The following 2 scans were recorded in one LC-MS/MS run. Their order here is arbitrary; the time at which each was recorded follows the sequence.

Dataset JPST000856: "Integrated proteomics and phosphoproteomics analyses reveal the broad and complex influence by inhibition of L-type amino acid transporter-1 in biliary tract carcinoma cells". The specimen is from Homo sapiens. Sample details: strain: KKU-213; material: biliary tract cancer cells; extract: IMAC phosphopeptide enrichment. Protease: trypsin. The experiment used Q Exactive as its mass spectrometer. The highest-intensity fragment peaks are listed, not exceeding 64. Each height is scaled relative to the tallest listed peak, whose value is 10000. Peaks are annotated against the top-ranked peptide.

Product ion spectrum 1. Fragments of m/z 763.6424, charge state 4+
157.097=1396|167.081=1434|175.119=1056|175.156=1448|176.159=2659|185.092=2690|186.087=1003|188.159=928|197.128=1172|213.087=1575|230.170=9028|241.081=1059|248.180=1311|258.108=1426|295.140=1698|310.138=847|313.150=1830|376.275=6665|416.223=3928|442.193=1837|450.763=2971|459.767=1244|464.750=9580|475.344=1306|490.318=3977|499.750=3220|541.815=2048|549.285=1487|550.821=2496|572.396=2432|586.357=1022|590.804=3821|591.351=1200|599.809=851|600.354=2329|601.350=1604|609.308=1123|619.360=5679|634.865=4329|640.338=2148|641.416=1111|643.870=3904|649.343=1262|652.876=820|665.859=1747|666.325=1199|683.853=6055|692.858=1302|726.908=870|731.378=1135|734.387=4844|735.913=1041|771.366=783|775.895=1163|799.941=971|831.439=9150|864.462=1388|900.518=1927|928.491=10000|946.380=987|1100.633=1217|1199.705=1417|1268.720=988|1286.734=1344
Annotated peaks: 157.097 SP-CO internal; 167.081 SP-H2O internal; 185.092 SP internal; 186.087 NA internal; 213.087 PD internal; 230.170 tag ion; 258.108 QE internal; 295.140 PSQ-H2O internal; 310.138 PPD internal; 313.150 PSQ internal; 376.275 y1; 416.223 y5++; 442.193 PSQE internal; 450.763 b4-H3PO4++; 464.750 y6++; 490.318 y2; 499.750 b4++; 549.285 b5++; 550.821 b6-H3PO4++; 590.804 b6-H2O++; 599.809 b6++; 600.354 b7-H3PO4++; 601.350 y3-H2O; 619.360 y3; 640.338 b7-H2O++; 643.870 b8-H3PO4++; 649.343 b7++; 683.853 b8-H2O++; 692.858 b8++; 734.387 y4; 735.913 b10-H3PO4++; 775.895 b10-H2O++; 799.941 b11-H3PO4++; 831.439 y5; 864.462 b12-H3PO4++; 900.518 b4-H3PO4; 928.491 y6; 1100.633 b6-H3PO4; 1199.705 b7-H3PO4; 1286.734 b8-H3PO4
Peptide: (tmt)-S(ph)K(tmt)EDVTVSPSQEINAPPDENK(tmt) (99%)
Recorded at 60.1 min

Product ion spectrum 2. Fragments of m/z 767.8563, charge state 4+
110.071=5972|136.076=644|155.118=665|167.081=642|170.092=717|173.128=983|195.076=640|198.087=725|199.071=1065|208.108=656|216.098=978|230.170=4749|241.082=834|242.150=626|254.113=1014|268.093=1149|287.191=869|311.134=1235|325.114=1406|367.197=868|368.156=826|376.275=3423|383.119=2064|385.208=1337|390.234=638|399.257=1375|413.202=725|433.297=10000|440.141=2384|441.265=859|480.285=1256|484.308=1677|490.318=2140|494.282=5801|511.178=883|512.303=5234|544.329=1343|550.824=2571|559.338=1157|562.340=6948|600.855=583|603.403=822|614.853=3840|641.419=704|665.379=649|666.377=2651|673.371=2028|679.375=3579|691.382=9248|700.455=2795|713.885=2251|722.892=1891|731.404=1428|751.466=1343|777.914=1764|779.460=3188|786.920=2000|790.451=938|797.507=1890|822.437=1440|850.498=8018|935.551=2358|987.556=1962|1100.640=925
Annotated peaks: 110.071 immonium H; 198.087 SQ-H2O internal; 216.098 SQ internal; 230.170 tag ion; 242.150 LQ internal; 287.191 b1; 376.275 y1; 433.297 y2; 441.265 b3; 484.308 a4; 494.282 b9++; 512.303 b4; 544.329 y3-H2O; 550.824 b10++; 562.340 y3; 614.853 b11++; 666.377 b6; 673.371 y4-H2O; 679.375 b12++; 691.382 y4; 713.885 b13-H2O++; 722.892 b13++; 751.466 a7; 777.914 b14-H2O++; 779.460 b7; 786.920 b14++; 790.451 y5; 822.437 b15++; 850.498 b8; 987.556 b9; 1100.640 b10
Peptide: (tmt)-GPGAPGLAHLQESQAGS(ph)DT(ph)DVEEGK(tmt) (85%) / (tmt)-GPGAPGLAHLQES(ph)QAGS(ph)DTDVEEGK(tmt) (5%)
The site of the modification is ambiguous.
Recorded at 63.7 min